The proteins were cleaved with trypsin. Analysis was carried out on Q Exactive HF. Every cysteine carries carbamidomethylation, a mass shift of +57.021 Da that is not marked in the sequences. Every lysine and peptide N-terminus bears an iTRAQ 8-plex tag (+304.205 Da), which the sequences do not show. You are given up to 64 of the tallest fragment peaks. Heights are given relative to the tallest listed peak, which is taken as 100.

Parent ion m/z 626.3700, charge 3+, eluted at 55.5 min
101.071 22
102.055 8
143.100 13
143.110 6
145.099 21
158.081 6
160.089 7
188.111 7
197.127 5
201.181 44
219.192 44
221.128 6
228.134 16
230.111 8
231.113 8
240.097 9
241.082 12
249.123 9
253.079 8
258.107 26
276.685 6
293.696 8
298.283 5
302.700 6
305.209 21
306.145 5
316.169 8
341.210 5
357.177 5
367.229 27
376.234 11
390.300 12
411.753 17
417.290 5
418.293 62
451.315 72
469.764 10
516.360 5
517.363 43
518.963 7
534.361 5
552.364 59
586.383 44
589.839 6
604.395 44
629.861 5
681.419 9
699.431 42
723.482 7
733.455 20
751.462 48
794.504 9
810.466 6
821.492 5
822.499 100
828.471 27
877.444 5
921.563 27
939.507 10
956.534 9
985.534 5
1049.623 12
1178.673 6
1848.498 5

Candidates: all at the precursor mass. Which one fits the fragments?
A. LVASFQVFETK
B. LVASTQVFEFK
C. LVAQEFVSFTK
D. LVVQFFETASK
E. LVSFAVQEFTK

Best fit: E

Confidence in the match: secure
Peaks accounted for:
ion	m/z
imm. Q	101.071
imm. E	102.055
int FT-CO	221.128
int VQ	228.134
int QE-CO	230.111
int FT-H2O	231.113
int QE-H2O	240.097
int FT	249.123
int QE	258.107
y2++	276.685
whole tag	305.209
int SFA	306.145
y3-H2O++	341.210
int VQE	357.177
a1	390.300
b1	418.293
y1	451.315
y5-H2O++	469.764
b2	517.363
y2	552.364
b3-H2O	586.383
b3	604.395
y3-H2O	681.419
y3	699.431
b4-H2O	733.455
b4	751.462
a5	794.504
y4-H2O	810.466
b5	822.499
y4	828.471
b6	921.563
y5-NH3	939.507
y5	956.534
b7	1049.623
b8	1178.673